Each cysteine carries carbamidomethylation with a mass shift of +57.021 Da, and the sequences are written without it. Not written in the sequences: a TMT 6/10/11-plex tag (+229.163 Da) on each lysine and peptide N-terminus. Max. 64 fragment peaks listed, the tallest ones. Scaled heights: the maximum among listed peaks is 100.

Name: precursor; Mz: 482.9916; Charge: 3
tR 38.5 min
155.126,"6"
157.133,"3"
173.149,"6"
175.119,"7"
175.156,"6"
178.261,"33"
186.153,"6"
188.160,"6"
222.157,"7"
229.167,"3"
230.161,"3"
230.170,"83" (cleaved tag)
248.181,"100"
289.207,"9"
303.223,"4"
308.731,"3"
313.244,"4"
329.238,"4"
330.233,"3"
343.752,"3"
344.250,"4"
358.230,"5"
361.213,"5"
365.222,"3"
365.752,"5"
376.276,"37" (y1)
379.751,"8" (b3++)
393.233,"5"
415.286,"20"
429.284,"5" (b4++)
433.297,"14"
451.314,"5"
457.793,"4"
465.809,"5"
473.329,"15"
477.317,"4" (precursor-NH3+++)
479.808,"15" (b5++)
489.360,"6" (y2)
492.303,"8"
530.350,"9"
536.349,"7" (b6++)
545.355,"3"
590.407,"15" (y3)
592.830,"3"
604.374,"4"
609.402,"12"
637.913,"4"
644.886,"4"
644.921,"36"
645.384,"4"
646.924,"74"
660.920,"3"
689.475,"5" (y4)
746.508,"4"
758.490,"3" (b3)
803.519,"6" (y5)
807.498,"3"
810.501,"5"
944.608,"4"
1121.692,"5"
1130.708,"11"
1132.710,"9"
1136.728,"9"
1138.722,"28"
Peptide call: GKNVTLK
Assignment confidence: very high, 98%
Monoisotopic mass: 1445.9538 Da | Bonds covered: 5 of 6 | Precursor neutral mass: 1445.953 Da | Order not fixed by the main ion series: G1-K2

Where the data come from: The sample originates from Cricetulus griseus. Recorded for this sample: tmt channels: CHO-K1-IgG cells, CHL-YN-IgG cells, lung tissue (triplicates); fraction: 23. Digestion: trypsin. Tandem mass spectra were obtained on Orbitrap Fusion Lumos by means of HCD fragmentation.